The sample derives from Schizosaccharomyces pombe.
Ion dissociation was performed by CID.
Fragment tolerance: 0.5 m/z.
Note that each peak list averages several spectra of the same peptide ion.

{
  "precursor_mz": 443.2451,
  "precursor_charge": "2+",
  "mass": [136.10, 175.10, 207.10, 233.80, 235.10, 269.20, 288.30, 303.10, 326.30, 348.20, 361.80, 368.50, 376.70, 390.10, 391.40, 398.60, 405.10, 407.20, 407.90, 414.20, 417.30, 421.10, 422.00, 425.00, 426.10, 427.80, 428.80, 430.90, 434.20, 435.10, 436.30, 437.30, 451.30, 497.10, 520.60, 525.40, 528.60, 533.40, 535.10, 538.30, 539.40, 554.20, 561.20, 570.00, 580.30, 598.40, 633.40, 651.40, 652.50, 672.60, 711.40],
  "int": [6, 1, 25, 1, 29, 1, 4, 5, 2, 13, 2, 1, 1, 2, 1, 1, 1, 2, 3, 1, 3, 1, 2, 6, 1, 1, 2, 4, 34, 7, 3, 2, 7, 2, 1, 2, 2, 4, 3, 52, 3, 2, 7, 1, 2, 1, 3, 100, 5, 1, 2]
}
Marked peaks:
288.30 y2 +LR
451.30 y3 +Y
538.30 y4 +S
651.40 y5 +L
326.30 y5++
407.90 y6++ +Y
235.10 b2 +AY
348.20 b3 +L
711.40 b6 +SYL
633.40 y5-H2O
417.30 b4-H2O
207.10 a2
434.20 prec-H2O++
136.10 Y immonium
539.40 y4 13C
652.50 y5 13C
Likeliest peptide: AYLSYLR, 0.99
Chemical formula: C42H64N10O11
Calculated mass: 884.4756 Da
Intensity explained: 79%
Bond coverage: 6 of 6
From protein: Large ribosomal subunit protein bL19m (img1, Q9UT87)
Location: 152-158